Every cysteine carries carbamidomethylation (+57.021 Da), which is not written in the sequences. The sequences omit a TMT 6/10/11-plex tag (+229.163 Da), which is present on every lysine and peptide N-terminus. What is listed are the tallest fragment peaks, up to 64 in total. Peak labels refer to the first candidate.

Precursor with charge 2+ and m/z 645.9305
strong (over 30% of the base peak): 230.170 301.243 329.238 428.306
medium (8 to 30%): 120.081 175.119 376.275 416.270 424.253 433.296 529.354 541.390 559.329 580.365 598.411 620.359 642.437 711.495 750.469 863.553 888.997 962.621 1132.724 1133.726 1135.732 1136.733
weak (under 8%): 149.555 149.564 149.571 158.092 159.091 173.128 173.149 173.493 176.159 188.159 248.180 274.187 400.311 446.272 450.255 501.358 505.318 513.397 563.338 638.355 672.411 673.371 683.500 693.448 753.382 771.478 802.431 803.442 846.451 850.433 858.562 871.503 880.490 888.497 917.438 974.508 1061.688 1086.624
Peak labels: y1 at 376.275; y2 at 433.296; y3 at 580.365; y4 at 693.448; y5 at 750.469; y6 at 863.553; y7 at 962.621; b1 at 329.238; b2 at 428.306; b3 at 541.390; b4 at 598.411; b5 at 711.495; b6 at 858.562; y2-17 at 416.270; y3-17 at 563.338; a1 at 301.243; a2 at 400.311; a3 at 513.397; a5 at 683.500; imm. F at 120.081; intact tag at 230.170
First choice: VVIGLFGK - 0.99
Mods: only the fixed ones | Chemical formula: C57[13C]8H109N11[15N]2O13 | Calculated monoisotopic mass: 1289.8477 Da | Intensity explained: 61% | Bonds covered: 7 of 7 | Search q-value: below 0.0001 | Species: Sus scrofa | Neutral mass: 1289.846 Da | Order not fixed by the main ion series: none
Apparently also in the isolation window: VSILESLDKWER/3 at m/z 645.04, with y1 at 175.119; b3 at 529.354; b4 at 642.437; b5 at 771.478; b8 at 1086.624

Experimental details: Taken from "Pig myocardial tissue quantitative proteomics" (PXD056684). The sample comes from Sus scrofa domesticus. Digestion protease: trypsin. Note that the data were acquired on Orbitrap Fusion with HCD fragmentation.